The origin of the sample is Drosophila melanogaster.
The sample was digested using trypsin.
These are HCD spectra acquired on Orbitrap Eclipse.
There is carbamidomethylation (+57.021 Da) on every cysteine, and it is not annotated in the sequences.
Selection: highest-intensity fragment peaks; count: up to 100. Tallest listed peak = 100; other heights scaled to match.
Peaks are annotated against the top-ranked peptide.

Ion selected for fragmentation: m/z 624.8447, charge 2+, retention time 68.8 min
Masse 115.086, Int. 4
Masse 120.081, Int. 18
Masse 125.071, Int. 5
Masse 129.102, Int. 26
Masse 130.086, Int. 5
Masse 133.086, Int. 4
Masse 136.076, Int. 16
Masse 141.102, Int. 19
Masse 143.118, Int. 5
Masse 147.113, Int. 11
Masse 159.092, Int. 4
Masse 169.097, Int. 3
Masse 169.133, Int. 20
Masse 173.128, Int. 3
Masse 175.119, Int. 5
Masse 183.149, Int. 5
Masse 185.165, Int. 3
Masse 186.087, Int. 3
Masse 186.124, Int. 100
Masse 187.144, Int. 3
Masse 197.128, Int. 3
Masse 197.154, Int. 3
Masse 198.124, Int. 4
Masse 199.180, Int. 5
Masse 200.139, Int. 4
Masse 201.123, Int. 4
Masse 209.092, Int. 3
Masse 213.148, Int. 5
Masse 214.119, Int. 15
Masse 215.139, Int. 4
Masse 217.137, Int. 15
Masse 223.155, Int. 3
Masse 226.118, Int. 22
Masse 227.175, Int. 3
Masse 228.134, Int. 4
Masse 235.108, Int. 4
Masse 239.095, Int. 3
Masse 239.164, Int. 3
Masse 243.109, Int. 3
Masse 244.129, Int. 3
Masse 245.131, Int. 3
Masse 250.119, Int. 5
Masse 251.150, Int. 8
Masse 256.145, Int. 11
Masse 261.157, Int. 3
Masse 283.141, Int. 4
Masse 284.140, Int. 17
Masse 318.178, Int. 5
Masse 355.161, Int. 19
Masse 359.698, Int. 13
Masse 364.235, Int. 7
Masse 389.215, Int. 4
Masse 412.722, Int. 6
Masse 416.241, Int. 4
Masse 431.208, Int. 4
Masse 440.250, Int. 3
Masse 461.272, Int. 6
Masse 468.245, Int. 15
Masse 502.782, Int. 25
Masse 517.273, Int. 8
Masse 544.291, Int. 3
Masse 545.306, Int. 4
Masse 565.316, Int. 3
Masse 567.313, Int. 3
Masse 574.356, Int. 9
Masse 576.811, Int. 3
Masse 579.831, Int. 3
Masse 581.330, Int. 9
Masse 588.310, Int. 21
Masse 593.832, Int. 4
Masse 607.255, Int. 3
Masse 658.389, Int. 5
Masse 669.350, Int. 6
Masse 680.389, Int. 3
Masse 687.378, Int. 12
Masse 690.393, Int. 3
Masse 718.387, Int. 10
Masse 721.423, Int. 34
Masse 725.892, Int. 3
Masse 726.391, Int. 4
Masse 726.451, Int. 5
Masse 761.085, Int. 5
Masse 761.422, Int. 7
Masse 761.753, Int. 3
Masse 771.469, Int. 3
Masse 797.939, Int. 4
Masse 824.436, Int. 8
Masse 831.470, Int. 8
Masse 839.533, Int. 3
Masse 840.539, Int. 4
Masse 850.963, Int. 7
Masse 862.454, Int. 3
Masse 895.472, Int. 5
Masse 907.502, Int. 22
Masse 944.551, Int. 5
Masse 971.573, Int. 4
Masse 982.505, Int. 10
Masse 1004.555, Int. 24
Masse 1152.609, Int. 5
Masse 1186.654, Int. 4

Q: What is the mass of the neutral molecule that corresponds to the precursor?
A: 1247.675 Da = 2 × (m/z − 1.00728).

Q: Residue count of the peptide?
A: 10 residues in total.

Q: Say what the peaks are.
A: 120.08 (F immonium) | 129.10 (y1-H2O) | 130.09 (y1-NH3) | 147.11 (y1) | 159.09 (W immonium) | 217.14 (a2) | 245.13 (b2) | 431.21 (int. PWF) | 461.27 (y4) | 502.78 (y8++) | 544.29 (int. PWFL) | 574.36 (y5) | 721.42 (y6) | 907.50 (y7) | 1004.56 (y8)

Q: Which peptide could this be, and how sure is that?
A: LMPWFLSNLK (prob. 98%)

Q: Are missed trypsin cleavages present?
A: No site was missed.

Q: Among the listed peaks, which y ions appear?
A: y1, y4, y5, y6, y7 and y8.

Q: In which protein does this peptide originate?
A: Nuclear pore complex protein Nup160 homolog (Nup160, Q9VKJ3), residues 218 to 227.

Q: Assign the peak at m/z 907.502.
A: m/z 907.502, ion y7, the last 7 residues (WFLSNLK), charge 1+.